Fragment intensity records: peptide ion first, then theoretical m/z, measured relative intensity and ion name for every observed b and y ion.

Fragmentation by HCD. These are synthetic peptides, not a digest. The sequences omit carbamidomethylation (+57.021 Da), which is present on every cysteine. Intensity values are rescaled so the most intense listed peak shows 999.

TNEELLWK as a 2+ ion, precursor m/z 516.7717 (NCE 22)
```
147.113 / 310 y1
216.098 / 747 b2
333.192 / 539 y2
345.140 / 162 b3
409.226 / 18 y6++
446.276 / 326 y3
466.248 / 161 y7++
474.183 / 69 b4
559.360 / 326 y4
587.267 / 67 b5
688.403 / 335 y5
700.351 / 66 b6
817.445 / 999 y6
886.430 / 39 b7
931.488 / 159 y7
```

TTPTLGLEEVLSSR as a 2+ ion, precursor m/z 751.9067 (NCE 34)
```
175.119 / 43 y1
203.103 / 93 b2
262.151 / 36 y2
300.155 / 28 b3
349.183 / 119 y3
401.203 / 10 b4
462.267 / 125 y4
514.287 / 6 b5
551.809 / 10 y10++
561.336 / 148 y5
650.859 / 301 y12++
690.378 / 246 y6
701.383 / 8 y13++
819.421 / 430 y7
932.505 / 205 y8
989.526 / 999 y9
1102.610 / 484 y10
1203.658 / 290 y11
1300.711 / 355 y12
```

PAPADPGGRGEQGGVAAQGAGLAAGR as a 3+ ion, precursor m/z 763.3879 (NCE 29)
```
169.097 / 307 b2
175.119 / 17 y1
232.140 / 19 y2
266.150 / 19 b3
303.178 / 31 y3
337.187 / 34 b4
374.215 / 62 y4
400.722 / 27 y9++
410.209 / 9 b9++
436.241 / 16 y10++
452.214 / 178 b5
471.759 / 7 y11++
487.299 / 21 y5
521.294 / 4 y12++
544.320 / 111 y6
567.270 / 10 b12++
615.357 / 60 y7
624.292 / 14 b14++
672.379 / 308 y8
673.826 / 20 b15++
709.345 / 26 b16++
744.863 / 20 b17++
800.437 / 146 y9
808.892 / 15 b18++
837.403 / 14 b19++
841.938 / 13 y19++
870.448 / 26 y20++
871.474 / 141 y10
872.922 / 6 b20++
901.432 / 6 b21++
918.975 / 999 y21++
942.512 / 122 y11
976.488 / 97 y22++
1012.007 / 58 y23++
1041.580 / 8 y12
1060.533 / 317 y24++
1096.052 / 49 y25++
1098.601 / 8 y13
1155.623 / 12 y14
1283.682 / 4 y15
1346.645 / 6 b15
1469.745 / 5 y17
```

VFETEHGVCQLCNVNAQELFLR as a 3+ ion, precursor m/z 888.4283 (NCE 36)
```
175.119 / 422 y1
247.144 / 271 b2
288.203 / 152 y2
376.187 / 56 b3
400.682 / 29 b7++
435.271 / 238 y3
477.234 / 29 b4
548.355 / 333 y4
594.261 / 51 b10++
606.277 / 28 b5
650.803 / 37 b11++
677.398 / 269 y5
743.336 / 159 b6
800.357 / 346 b7
805.457 / 343 y6
837.374 / 22 b14++
876.494 / 424 y7
899.426 / 376 b8
990.537 / 999 y8
1029.504 / 22 y17++
1059.456 / 182 b9
1089.605 / 229 y9
1187.515 / 300 b10
1203.648 / 308 y10
1300.599 / 129 b11
1363.679 / 220 y11
1476.763 / 37 y12
1574.673 / 28 b13
```

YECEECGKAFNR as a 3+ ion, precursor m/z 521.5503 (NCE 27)
```
289.162 / 13 y2
293.113 / 168 b2
318.185 / 3 y5++
346.696 / 10 y6++
426.711 / 39 y7++
436.230 / 29 y3
453.144 / 18 b3
491.232 / 65 y8++
507.267 / 70 y4
555.753 / 119 y9++
582.186 / 3 b4
635.769 / 999 y10++
692.384 / 21 y6
700.290 / 312 y11++
711.229 / 3 b5
852.414 / 22 y7
981.457 / 17 y8
1110.500 / 6 y9
```

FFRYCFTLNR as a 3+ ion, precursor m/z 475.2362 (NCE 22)
```
175.119 / 37 y1
201.627 / 34 y3++
226.126 / 18 b3++
252.150 / 116 y4++
289.162 / 225 y2
295.144 / 58 b2
307.658 / 28 b4++
325.685 / 66 y5++
387.673 / 303 b5++
402.246 / 698 y3
405.700 / 32 y6++
451.245 / 52 b3
461.207 / 206 b6++
487.232 / 19 y7++
503.294 / 953 y4
511.731 / 237 b7++
565.282 / 772 y8++
568.273 / 20 b8++
614.309 / 44 b4
625.295 / 4 b9++
638.816 / 999 y9++
650.362 / 343 y5
774.339 / 232 b5
810.393 / 19 y6
921.408 / 94 b6
973.456 / 9 y7
1022.455 / 34 b7
```

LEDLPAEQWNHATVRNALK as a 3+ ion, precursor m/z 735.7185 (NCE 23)
```
147.113 / 7 y1
243.134 / 151 b2
358.161 / 274 b3
471.245 / 118 b4
568.298 / 8 b5
655.360 / 36 y11++
719.389 / 25 y12++
783.910 / 24 y13++
819.429 / 37 y14++
867.955 / 999 y15++
924.497 / 73 y16++
973.479 / 9 b17++
982.011 / 422 y17++
1030.021 / 18 b18++
1046.532 / 47 y18++
```

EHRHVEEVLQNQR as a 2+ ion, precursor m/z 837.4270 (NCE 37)
```
175.119 / 194 y1
267.109 / 77 b2
417.220 / 58 y3
423.210 / 167 b3
459.215 / 63 b7++
508.749 / 75 b8++
658.363 / 88 y5
659.337 / 68 b5
704.376 / 83 y11++
757.432 / 103 y6
772.906 / 999 y12++
886.474 / 88 y7
917.422 / 108 b7
1015.517 / 257 y8
1114.585 / 207 y9
1251.644 / 492 y10
```

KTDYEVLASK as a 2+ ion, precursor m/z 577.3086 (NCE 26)
```
147.113 / 160 y1
230.150 / 109 b2
234.145 / 296 y2
305.182 / 185 y3
345.177 / 141 b3
418.266 / 132 y4
425.221 / 9 b7++
460.740 / 9 b8++
504.256 / 6 b9++
508.240 / 27 b4
513.261 / 8 y9++
517.334 / 102 y5
637.283 / 45 b5
646.377 / 109 y6
736.351 / 107 b6
809.440 / 236 y7
849.435 / 128 b7
920.472 / 199 b8
924.467 / 480 y8
1007.504 / 226 b9
1025.515 / 999 y9
```

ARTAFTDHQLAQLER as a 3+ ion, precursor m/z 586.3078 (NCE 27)
```
175.119 / 217 y1
228.146 / 16 b2
273.156 / 35 y4++
304.162 / 59 y2
417.246 / 65 y3
450.720 / 290 b8++
497.775 / 251 y8++
514.749 / 999 b9++
545.304 / 145 y4
555.289 / 94 y9++
571.291 / 341 b10++
605.812 / 34 y10++
606.810 / 189 b11++
616.341 / 491 y5
648.346 / 35 b6
670.839 / 122 b12++
727.381 / 44 b13++
729.425 / 611 y6
763.373 / 462 b7
765.389 / 101 y13++
791.902 / 111 b14++
857.484 / 275 y7
900.432 / 148 b8
```

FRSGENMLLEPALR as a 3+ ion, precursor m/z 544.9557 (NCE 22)
```
175.119 / 39 y1
228.650 / 151 y4++
288.203 / 16 y2
289.140 / 2 b5++
293.171 / 11 y5++
304.177 / 15 b2
346.162 / 29 b6++
349.713 / 57 y6++
359.240 / 25 y3
406.255 / 50 y7++
411.682 / 271 b7++
448.230 / 3 b4
456.293 / 947 y4
468.224 / 342 b8++
471.776 / 12 y8++
524.766 / 148 b9++
577.273 / 37 b5
585.336 / 618 y5
589.287 / 89 b10++
691.316 / 197 b6
698.420 / 999 y6
729.874 / 3 b13++
811.504 / 150 y7
822.356 / 561 b7
935.440 / 313 b8
942.544 / 5 y8
1048.524 / 58 b9
1177.567 / 30 b10
```

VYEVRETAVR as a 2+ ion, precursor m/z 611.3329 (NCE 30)
```
175.119 / 671 y1
263.139 / 173 b2
274.187 / 22 y2
392.182 / 97 b3
415.746 / 999 y7++
446.272 / 159 y4
480.267 / 68 y8++
561.799 / 19 y9++
575.315 / 112 y5
647.351 / 74 b5
776.394 / 113 b6
877.441 / 24 b7
948.479 / 174 b8
1047.547 / 389 b9
```